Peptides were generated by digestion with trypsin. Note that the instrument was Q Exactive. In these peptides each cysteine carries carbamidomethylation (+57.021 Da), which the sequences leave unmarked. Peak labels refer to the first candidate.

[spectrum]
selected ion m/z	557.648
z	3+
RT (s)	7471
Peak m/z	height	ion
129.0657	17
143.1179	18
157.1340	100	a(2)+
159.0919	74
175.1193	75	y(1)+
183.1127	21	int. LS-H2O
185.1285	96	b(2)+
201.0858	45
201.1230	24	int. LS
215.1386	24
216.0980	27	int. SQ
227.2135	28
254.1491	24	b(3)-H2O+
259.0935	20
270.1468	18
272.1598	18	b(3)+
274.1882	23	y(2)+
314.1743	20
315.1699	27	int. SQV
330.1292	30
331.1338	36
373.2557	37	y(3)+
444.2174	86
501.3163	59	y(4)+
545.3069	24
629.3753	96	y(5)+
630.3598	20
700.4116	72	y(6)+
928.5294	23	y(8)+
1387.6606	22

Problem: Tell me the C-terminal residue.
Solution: Residue: arginine (R).

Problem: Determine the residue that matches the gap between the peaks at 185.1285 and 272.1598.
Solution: Difference 87.0313, in line with serine (S) (residue mass 87.0320).

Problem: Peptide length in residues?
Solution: The peptide is 15 residues long.

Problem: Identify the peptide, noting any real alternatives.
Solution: ALSQVMLDLAQQVVR
Confidence in the match: very high